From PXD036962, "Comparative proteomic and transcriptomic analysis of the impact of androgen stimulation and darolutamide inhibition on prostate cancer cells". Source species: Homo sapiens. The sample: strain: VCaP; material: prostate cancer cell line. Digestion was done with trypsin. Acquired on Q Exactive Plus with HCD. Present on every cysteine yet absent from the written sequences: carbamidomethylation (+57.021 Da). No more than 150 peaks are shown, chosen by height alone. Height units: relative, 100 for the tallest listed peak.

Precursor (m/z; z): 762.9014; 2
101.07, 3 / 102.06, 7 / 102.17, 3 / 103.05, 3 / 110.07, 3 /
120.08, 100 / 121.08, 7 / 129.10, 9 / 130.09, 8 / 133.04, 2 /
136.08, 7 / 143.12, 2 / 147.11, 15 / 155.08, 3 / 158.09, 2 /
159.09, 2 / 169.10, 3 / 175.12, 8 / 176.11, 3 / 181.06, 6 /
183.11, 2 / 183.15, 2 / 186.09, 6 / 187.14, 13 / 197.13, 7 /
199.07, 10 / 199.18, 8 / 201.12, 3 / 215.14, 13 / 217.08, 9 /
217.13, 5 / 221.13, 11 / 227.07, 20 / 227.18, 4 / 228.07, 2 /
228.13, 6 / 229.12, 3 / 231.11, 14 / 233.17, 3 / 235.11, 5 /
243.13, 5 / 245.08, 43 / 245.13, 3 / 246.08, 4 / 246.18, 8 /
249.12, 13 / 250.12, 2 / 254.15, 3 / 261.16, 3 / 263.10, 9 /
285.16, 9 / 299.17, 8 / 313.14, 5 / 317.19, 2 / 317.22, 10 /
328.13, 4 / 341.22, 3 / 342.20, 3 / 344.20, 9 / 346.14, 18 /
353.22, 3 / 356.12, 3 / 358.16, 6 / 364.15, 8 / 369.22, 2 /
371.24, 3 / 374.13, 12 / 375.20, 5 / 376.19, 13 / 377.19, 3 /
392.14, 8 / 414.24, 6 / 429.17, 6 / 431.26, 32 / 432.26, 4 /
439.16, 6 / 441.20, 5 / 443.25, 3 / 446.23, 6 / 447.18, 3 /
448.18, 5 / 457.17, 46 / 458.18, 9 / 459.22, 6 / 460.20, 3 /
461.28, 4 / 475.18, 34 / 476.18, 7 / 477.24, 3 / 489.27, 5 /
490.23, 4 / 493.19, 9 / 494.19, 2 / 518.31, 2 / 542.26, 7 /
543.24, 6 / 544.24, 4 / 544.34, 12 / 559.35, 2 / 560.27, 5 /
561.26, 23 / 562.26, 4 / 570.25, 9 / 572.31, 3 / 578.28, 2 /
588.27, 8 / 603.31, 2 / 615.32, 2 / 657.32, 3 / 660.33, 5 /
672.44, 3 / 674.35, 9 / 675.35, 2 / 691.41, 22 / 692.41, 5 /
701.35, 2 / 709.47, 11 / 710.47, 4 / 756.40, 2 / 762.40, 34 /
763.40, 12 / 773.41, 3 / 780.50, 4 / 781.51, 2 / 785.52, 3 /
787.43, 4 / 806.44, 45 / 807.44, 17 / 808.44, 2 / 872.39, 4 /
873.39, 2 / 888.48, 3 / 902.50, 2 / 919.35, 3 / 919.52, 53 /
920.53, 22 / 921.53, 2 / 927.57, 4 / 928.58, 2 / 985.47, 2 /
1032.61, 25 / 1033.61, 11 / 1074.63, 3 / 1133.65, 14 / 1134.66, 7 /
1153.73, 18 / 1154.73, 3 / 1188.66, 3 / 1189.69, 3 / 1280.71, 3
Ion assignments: 147.11 = y1 +K | 246.18 = y2 +V | 317.22 = y3 +A | 431.26 = y4 +N | 544.34 = y5 +I | 691.41 = y6 +F | 806.44 = y7 +D | 919.52 = y8 +L | 1032.61 = y9 +L | 1133.65 = y10 +T | 245.08 = b2 +ED | 392.14 = b3 +F | 493.19 = b4 +T | 129.10 = y1-18 | 130.09 = y1-17 | 414.24 = y4-17 | 902.50 = y8-17 | 227.07 = b2-18 | 374.13 = b3-18 | 475.18 = b4-18 | 588.27 = b5-18 | 701.35 = b6-18 | 102.06 = a1 | 217.08 = a2 | 364.15 = a3 | 158.09 = int NA-28 | 186.09 = int NA | 187.14 = int TL-28 | 197.13 = int TL-18 | 199.18 = int LL-28 | 201.12 = int LD-28 | 215.14 = int TL | 221.13 = int FT-28 | 227.18 = int LL | 228.13 = int IN | 229.12 = int LD | 231.11 = int FT-18 | 233.17 = int FI-28 | 235.11 = int DF-28 | 249.12 = int FT | 261.16 = int FI | 263.10 = int DF | 285.16 = int NAV | 299.17 = int INA | 342.20 = int LLD | 375.20 = int FIN | 376.19 = int LDF | 443.25 = int TLLD | 489.27 = int LLDF | 490.23 = int DFIN | 120.08 = imm(F) | 121.08 = imm(F) isotope | 228.07 = b2-18 isotope | 246.08 = b2 isotope | 377.19 = int LDF isotope | 432.26 = y4 isotope | 476.18 = b4-18 isotope | 692.41 = y6 isotope | 807.44 = y7 isotope | 808.44 = y7 2nd isotope | 920.53 = y8 isotope | 921.53 = y8 2nd isotope | 1033.61 = y9 isotope | 1134.66 = y10 isotope
Possible sequences:
- EDFTLLDFINAVK 99%
Formula: C71H109N15O22
Precursor mass error: +0.7 ppm
Protein's organism: Homo sapiens
Residues the ladder does not order: E1-D2